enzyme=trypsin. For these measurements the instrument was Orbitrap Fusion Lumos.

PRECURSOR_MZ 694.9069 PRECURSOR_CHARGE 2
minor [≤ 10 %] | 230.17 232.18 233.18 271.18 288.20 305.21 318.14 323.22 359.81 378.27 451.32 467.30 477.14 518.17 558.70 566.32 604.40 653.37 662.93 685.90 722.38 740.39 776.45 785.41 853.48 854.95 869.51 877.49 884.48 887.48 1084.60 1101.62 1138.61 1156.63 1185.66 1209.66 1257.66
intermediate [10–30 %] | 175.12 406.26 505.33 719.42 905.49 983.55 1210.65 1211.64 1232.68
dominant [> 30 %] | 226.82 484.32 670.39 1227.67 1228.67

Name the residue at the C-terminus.
The residue is arginine (R).

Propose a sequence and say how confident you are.
(+304.21)-TVVDGEPVLR (prob. 99%)

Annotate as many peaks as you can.
ion	m/z
y(6)+	670.39
y(4)+	484.32
b(6)+	905.49
b(4)+	719.42
b(1)+	406.26
y(1)+	175.12
y(9)+	983.55
b(2)+	505.33
y(4)-NH3+	467.30
tag ion	305.21
y(8)+	884.48
y(7)+	785.41
a(6)+	877.49
b(8)+	1101.62
b(5)+	776.45
y(2)-NH3+	271.18
b(3)+	604.40
prec-H2O++	685.90
a(1)+	378.27
b(6)-H2O+	887.48
y(2)+	288.20
y(6)-NH3+	653.37

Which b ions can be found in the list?
b1, b2, b3, b4, b5, b6 and b8.

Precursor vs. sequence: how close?
The calculated value is m/z 694.9071, and the resulting error is -0.2 ppm.

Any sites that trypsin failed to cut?
No.

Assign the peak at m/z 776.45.
Ion b(5)+ is the peak at m/z 776.45: the first 5 residues (TVVDG), charge 1+.